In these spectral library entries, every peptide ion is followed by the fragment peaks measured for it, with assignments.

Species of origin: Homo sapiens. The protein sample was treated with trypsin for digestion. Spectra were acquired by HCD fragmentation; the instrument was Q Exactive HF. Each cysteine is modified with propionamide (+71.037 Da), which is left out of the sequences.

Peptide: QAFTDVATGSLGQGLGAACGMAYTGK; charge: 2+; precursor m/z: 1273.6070
200.102	12	b2
204.087	25	?
205.863	10	?
305.180	30	y3
327.028	12	?
347.170	15	b3
395.011	15	?
420.376	13	?
457.313	14	?
468.246	29	y4
528.204	21	?
534.259	19	?
539.283	27	y5
545.235	18	b5-H2O
546.224	30	b5-NH3
644.305	20	b6-H2O
645.288	25	b6-NH3
727.340	55	y7
901.385	71	y8
940.386	16	?
972.421	30	y9
1081.328	20	?
1100.484	80	y11
1101.470	19	?
1243.080	20	?
1270.580	76	y13
1271.600	27	?
1455.681	100	y15
1456.649	49	?
1457.684	18	?
1466.618	18	?
1567.188	28	?
1568.734	25	y16
1569.767	25	?
1712.800	27	y18
1813.851	47	y19
1885.881	52	?
1947.297	18	?
2169.286	19	?
2214.649	19	?
Reliability: 99%

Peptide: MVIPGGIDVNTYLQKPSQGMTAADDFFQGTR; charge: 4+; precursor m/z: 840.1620
231.116	100	b2
297.192	13	?
325.187	11	internal IPGG
333.188	28	y3
344.201	18	b3
394.206	8	?
422.203	12	?
440.214	35	internal PGGID
461.247	23	y4
539.281	10	internal PGGIDV
608.315	45	y5
636.296	7	?
653.324	12	?
736.363	9	?
754.375	12	?
755.383	52	y6
757.377	7	?
865.384	8	?
870.411	43	y7
900.408	6	?
917.432	8	?
928.932	8	y17^2+
935.455	7	?
968.421	6	y8-NH3
985.437	74	y8
1000.163	10	?
1005.822	13	?
1030.519	10	?
1049.516	6	?
1056.474	64	y9
1127.510	33	y10
1130.536	9	?
1131.542	13	?
1132.023	6	?
1158.577	14	?
1228.561	28	y11
1239.091	7	?
1286.668	10	?
1416.636	9	?
1728.770	21	y16
Reliability: 99%

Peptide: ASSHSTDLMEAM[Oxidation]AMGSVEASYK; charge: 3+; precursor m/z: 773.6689
191.084	6	internal AM[Oxidation]-CO
219.079	15	internal AM[Oxidation]
261.089	8	internal ME
290.116	7	internal AM[Oxidation]A
310.176	14	y2
330.111	7	internal EAM[Oxidation]-H2O
332.126	5	internal MEA
348.120	7	internal EAM[Oxidation]
355.169	6	a4
383.165	5	b4
397.206	21	y3
466.200	6	?
468.245	24	y4
516.230	6	?
521.217	7	b10-H2O^2+
530.222	31	b10^2+
557.236	6	?
565.741	22	b11^2+
597.287	19	y5
639.259	10	b12^2+
686.271	27	b7
696.353	11	y6
771.362	7	a8
781.345	9	b8-H2O
783.384	16	y7
799.354	61	b8
806.415	17	?
822.397	6	y8-H2O
840.406	100	y8
902.389	6	?
912.392	5	b9-H2O
930.395	36	b9
971.447	55	y9
1042.483	49	y10
1059.436	34	b10
1112.465	6	b11-H2O
1125.516	7	y11-CH4SO
1130.476	29	b11
1155.533	6	?
1189.501	9	?
Reliability: 99%